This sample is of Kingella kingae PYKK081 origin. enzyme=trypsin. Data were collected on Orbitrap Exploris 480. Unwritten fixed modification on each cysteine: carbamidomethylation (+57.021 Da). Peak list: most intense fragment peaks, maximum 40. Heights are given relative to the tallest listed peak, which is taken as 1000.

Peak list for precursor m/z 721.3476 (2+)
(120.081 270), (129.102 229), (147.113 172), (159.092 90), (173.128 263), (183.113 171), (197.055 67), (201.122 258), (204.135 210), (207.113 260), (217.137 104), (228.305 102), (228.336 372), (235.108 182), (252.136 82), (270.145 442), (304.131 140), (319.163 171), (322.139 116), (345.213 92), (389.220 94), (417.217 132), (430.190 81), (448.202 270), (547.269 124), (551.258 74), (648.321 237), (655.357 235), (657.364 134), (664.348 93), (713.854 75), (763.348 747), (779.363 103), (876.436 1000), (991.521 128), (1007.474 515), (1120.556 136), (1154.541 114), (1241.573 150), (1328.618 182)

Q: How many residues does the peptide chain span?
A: Residue count: 13.

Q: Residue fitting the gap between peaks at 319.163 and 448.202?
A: The spacing comes out at 129.039. That corresponds to glutamate (E), residue mass 129.043.

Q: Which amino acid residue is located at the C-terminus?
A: The residue is lysine (K).

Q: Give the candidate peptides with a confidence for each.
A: LSSFMIDTVEDGK
Confidence in the match: high

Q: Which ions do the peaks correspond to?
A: 120.081: F immonium | 129.102: y(1)-H2O+ | 147.113: y(1)+ | 173.128: a(2)+ | 183.113: b(2)-H2O+ | 201.122: b(2)+ | 204.135: y(2)+ | 207.113: internal SF-CO | 235.108: internal SF | 270.145: b(3)-H2O+ | 304.131: internal SSF-H2O | 319.163: y(3)+ | 322.139: internal SSF | 417.217: b(4)-H2O+ | 430.190: y(4)-H2O+ | 448.202: y(4)+ | 547.269: y(5)+ | 648.321: y(6)+ | 763.348: y(7)+ | 876.436: y(8)+ | 1007.474: y(9)+ | 1154.541: y(10)+ | 1241.573: y(11)+ | 1328.618: y(12)+

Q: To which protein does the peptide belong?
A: PilC2 (pilC2, B6SE68), residues 754 to 766; number of other genes with the same peptide: 1.

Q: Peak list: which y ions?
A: y1, y2, y3, y4, y5, y6, y7, y8, y9, y10, y11 and y12.

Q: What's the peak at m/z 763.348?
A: m/z 763.348 corresponds to y(7)+, i.e. the last 7 residues (DTVEDGK), charge 1+.